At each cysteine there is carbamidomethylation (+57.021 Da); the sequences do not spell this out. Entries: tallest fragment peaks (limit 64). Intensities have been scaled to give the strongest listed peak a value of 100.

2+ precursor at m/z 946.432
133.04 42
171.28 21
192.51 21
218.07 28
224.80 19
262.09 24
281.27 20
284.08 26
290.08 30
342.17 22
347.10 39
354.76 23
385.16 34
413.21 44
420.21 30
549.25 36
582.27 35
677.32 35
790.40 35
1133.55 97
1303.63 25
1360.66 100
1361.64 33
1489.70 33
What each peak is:
m/z 133.04: C(cam) immonium
m/z 262.09: int. CE-CO
m/z 290.08: int. CE
m/z 347.10: int. CEG
m/z 385.16: b3-H2O
m/z 420.21: y4
m/z 549.25: y5
m/z 677.32: y6
m/z 790.40: y7
m/z 1133.55: y10
m/z 1303.63: y12
m/z 1360.66: y13
m/z 1489.70: y14
Ranked matches: {"ELCEGGIDDILQEASDK": 0.99}
Modified residues: only the fixed ones
Chemical formula: C77H126N20O33S
Theoretical neutral mass: 1890.8517 Da
Explained intensity: 66%
Bond coverage: 8 of 16
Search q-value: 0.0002
Protein: diphthine methyl ester synthase (LOC113504715, A0A7E5WRJ7)
Location: 59-75
Species: Trichoplusia ni
Observed mass: 1890.849 Da

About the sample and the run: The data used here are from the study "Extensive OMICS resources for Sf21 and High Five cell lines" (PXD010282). The study's record names Spodoptera frugiperda and Trichoplusia ni. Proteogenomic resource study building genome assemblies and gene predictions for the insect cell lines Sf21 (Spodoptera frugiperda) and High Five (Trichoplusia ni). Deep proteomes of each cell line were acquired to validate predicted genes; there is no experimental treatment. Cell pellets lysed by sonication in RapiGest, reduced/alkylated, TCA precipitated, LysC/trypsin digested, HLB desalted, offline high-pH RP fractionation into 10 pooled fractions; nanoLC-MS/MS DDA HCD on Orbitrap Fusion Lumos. Sample conditions: strain: High Five; material: cells; extract: tryptic peptides, high pH reversed-phase prefractionated; method: MaxQuant Andromeda peak list, HCD FTMS. The proteins underwent trypsin digestion. Fragments with a clear isotope pattern were recalculated as singly charged ions.